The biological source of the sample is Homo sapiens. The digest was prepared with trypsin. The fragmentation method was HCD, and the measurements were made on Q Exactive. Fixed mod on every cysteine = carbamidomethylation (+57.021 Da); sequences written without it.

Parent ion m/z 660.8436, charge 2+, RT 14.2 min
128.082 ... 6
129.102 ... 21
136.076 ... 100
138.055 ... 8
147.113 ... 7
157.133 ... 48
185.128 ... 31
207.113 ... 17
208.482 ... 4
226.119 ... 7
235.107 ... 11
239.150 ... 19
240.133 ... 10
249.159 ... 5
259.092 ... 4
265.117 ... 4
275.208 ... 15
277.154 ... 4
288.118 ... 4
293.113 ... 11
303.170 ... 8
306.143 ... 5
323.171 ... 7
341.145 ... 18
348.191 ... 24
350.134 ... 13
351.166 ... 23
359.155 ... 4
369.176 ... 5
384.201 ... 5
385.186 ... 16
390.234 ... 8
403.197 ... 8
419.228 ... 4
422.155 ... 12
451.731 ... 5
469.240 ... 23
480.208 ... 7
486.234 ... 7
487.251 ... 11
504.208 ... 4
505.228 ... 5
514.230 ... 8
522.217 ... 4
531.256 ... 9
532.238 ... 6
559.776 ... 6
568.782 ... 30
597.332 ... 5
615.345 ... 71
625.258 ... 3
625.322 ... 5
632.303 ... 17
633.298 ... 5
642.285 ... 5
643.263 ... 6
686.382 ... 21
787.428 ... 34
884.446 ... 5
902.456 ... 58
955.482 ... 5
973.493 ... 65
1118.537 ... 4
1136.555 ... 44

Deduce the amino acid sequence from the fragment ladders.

Precursor neutral mass is 1319.673 Da (m/z 660.8436, charge state 2+).

Start at 19.018 (water plus a proton) and follow the y series from the C-terminus:
y1 147.113: +128.095 = K
y2 275.208: +128.095 = K
y3 390.234: +115.026 = D
y5 615.345: +225.111 = a mass that would fit P + Q
y6 686.382: +71.037 = A
y7 787.428: +101.046 = T
y8 902.456: +115.028 = D
y9 973.493: +71.037 = A
y10 1136.555: +163.062 = Y
Interval from the last y ion to the full peptide (MH+): 184.12 = a mass that would fit A + L/I

b ladder, read from the N-terminal end, beginning with a proton (1.007):
b2 185.128: +184.121 = a mass that would fit A + L/I
b3 348.191: +163.063 = Y
b4 419.228: +71.037 = A

Result: {184.121}YADTA{225.111}DKK, incomplete where a mass is shown.

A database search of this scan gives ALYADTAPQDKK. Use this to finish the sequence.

Gap 184.121 -> AL (184.121)
Gap 225.111 -> PQ (225.111)
Total: 1319.672 Da calculated, 1319.673 Da from the precursor.

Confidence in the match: high, 99%
Fragment assignments: 136.076 -> immonium Y | 615.345 -> y_5+ | 973.493 -> y_9+ | 902.456 -> y_8+ | 157.133 -> a_2+ | 1136.555 -> y_10+ | 787.428 -> y_7+ | 185.128 -> b_2+ | 568.782 -> y_10++ | 348.191 -> b_3+ | 469.240 -> PQDK internal | 129.102 -> y_1-H2O+ | 686.382 -> y_6+ | 341.145 -> PQD internal | 207.113 -> YA-CO internal | 275.208 -> y_2+ | 350.134 -> YAD internal | 235.107 -> YA internal | 487.251 -> y_9++ | 390.234 -> y_3+ | 147.113 -> y_1+ | 226.119 -> PQ internal | 559.776 -> y_10-H2O++ | 451.731 -> y_8++ | 955.482 -> y_9-H2O+ | 249.159 -> LY-CO internal | 884.446 -> y_8-H2O+ | 625.322 -> y_11++ | 597.332 -> y_5-H2O+ | 419.228 -> b_4+ | 277.154 -> LY internal | 1118.537 -> y_10-H2O+ | 359.155 -> ADTA internal | 288.118 -> ADT internal